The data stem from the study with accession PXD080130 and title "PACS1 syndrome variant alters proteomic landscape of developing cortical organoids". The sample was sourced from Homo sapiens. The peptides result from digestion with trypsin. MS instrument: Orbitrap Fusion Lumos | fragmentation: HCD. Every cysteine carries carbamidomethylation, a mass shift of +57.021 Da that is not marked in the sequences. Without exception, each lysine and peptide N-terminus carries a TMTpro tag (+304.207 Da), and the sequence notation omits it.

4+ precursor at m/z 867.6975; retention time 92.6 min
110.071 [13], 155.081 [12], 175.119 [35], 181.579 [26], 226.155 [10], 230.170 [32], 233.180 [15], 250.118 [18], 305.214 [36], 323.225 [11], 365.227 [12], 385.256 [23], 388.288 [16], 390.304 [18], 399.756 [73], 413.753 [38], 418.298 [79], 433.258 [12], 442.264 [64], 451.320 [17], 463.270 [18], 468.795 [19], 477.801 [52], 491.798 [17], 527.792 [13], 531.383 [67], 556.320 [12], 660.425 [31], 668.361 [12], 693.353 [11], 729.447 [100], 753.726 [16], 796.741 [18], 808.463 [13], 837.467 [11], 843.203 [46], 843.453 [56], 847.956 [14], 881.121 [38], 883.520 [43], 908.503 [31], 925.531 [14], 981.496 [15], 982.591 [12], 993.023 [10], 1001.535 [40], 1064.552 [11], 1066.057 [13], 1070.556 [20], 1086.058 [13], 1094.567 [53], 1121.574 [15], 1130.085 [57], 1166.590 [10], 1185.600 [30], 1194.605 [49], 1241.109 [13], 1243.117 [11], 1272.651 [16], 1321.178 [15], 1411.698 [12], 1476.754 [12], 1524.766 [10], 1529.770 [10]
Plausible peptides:
* LLES(ph)PGVEAGEGEAEKEEAGAQGRPLR: 99%
PTMs: phosphorylation on S4 | Molecular formula: C132[13C]14H242N37[15N]4O53P | Monoisotopic mass: 3466.7590 Da | Mass error: +0.5 ppm | Matched intensity: 65% | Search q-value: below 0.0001 | From protein: Phostensin (PPP1R18, Q6NYC8) | Taxon: Homo sapiens
Annotation: 155.081 [int PG], 175.119 [y1], 305.214 [cleaved tag], 385.256 [y3], 390.304 [a1], 418.298 [b1], 463.270 [y9^2], 527.792 [y10^2], 531.383 [b2], 660.425 [b3], 729.447 [b4-H3PO4], 753.726 [y19^3], 796.741 [y20^3], 808.463 [y12^2], 837.467 [y8-NH3], 843.203 [parent-H3PO4^4], 843.453 [parent-H3PO4^4 isotope], 881.121 [y23^3], 883.520 [b6-H3PO4], 908.503 [y14^2], 925.531 [y9], 981.496 [b6], 982.591 [b7-H3PO4], 993.023 [y16-NH3^2], 1001.535 [y16^2], 1066.057 [y17^2], 1086.058 [y18-NH3^2], 1094.567 [y18^2], 1121.574 [y19-NH3^2], 1130.085 [y19^2], 1166.590 [y11-NH3], 1185.600 [y20-H2O^2], 1194.605 [y20^2], 1272.651 [y22^2], 1321.178 [y23^2], 1476.754 [y26-H3PO4^2]